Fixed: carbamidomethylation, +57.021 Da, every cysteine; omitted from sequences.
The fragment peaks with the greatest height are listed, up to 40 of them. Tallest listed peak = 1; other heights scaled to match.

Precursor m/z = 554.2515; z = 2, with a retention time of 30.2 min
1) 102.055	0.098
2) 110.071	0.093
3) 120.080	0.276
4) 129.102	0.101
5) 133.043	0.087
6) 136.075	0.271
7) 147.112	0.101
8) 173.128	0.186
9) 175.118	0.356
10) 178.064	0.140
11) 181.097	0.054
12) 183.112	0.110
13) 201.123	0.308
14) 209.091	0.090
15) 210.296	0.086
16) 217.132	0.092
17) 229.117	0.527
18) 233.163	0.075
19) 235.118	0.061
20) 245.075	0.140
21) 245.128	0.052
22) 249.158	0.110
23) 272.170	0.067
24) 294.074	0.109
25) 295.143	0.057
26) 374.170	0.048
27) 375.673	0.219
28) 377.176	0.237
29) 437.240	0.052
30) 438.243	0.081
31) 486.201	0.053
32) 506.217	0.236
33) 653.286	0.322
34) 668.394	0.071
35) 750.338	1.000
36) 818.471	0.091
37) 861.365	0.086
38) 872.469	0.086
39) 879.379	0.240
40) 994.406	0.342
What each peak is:
- immonium E, 102.06
- immonium F, 120.08
- y1, 175.12
- a2, 201.12
- int. PF-CO, 217.13
- b2, 229.12
- int. DE, 245.08
- int. PF, 245.13
- int. EPF, 374.17
- y6++, 375.67
- y3, 377.18
- y4, 506.22
- y5, 653.29
- y6, 750.34
- y7-H2O, 861.37
- y7, 879.38
- y8, 994.41
Best match: IDEPFESDR
Confidence: 0.99
Theoretical neutral mass: 1106.4880 Da
Precursor mass error: +0.4 ppm
Matched intensity: 67%
Measured neutral mass: 1106.488 Da

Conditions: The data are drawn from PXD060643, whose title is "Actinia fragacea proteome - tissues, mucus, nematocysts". The sample was obtained from Actinia fragacea. The proteins had been digested by trypsin. Data acquired on Q Exactive HF.